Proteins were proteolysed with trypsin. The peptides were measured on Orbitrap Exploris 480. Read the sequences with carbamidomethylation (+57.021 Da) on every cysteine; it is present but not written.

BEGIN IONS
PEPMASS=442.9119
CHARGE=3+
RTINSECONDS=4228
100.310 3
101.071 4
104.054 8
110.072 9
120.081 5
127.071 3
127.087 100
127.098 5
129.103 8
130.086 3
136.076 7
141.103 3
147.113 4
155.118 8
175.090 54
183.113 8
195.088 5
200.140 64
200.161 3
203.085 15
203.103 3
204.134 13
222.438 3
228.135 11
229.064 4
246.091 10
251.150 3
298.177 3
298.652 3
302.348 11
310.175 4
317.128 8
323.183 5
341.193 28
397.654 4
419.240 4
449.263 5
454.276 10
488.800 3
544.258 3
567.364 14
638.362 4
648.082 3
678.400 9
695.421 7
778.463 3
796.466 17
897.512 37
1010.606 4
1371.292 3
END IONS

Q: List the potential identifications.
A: AMNITTQLLHGK [99%]

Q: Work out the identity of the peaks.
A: 147.11 (y1); 204.13 (y2); 341.19 (y3); 454.28 (y4); 567.36 (y5); 695.42 (y6); 796.47 (y7); 897.51 (y8); 449.26 (y8²⁺); 1010.61 (y9); 203.09 (b2); 317.13 (b3); 129.10 (y1-H2O); 130.09 (y1-NH3); 323.18 (y3-H2O); 678.40 (y6-NH3); 778.46 (y7-H2O); 175.09 (a2); 195.09 (int HG); 200.14 (int NI-CO); 203.10 (int TT); 228.14 (int NI); 246.09 (int MN); 251.15 (int LH); 101.07 (Imm-Q); 104.05 (Imm-M); 110.07 (Imm-H)

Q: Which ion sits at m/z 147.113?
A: Assignment for m/z 147.113: y1, i.e. the last residue (K), charge 1+.

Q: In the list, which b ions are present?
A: b2 and b3.

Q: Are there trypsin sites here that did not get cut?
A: No, none.